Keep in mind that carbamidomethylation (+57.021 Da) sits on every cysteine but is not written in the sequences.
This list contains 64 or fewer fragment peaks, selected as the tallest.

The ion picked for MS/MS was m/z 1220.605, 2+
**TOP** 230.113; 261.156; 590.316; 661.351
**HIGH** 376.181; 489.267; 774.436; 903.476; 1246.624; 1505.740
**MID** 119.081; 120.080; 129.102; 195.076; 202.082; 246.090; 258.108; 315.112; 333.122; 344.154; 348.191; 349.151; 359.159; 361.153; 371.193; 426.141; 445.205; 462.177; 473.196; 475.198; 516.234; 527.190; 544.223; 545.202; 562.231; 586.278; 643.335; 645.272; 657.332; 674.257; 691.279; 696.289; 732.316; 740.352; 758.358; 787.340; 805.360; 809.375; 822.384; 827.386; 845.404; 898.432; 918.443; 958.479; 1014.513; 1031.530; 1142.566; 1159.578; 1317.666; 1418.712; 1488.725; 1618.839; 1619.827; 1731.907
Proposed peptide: TQMNSFLLSTASQQEIATLDNK
Est. probability: 0.99
PTMs: none | Chemical formula: C103H170N28O38S | Explained intensity: 77% | Bond coverage: 18 of 21 | Residues whose order the peaks leave open: T1-Q2, S12-Q13, N21-K22
Peak annotations:
y2: 261.156
y3: 376.181
y4: 489.267
y5: 590.316
y6: 661.351
y7: 774.436
y8: 903.476
y9: 1031.530
y11: 1246.624
y12: 1317.666
y13: 1418.712
y14: 1505.740
y15: 1618.839
y16: 1731.907
b2: 230.113
b3: 361.153
b4: 475.198
b5: 562.231
b7: 822.384
y1-H2O: 129.102
y3-NH3: 359.159
y6-H2O: 643.335
y9-NH3: 1014.513
y10-NH3: 1142.566
y14-NH3: 1488.725
b5-H2O: 544.223
b5-NH3: 545.202
b6-H2O: 691.279
b7-NH3: 805.360
b8-NH3: 918.443
int. NS: 202.082
int. MN: 246.090
int. QE: 258.108
int. MNS-H2O: 315.112
int. MNS: 333.122
int. SQQ: 344.154
int. SFL: 348.191
int. NSF: 349.151
int. QEI: 371.193
int. SQQE: 473.196
imm. F: 120.080

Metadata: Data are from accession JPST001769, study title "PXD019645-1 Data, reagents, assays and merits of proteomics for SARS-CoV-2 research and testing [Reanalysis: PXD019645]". enzyme=trypsin. Recorded on Orbitrap Fusion Lumos.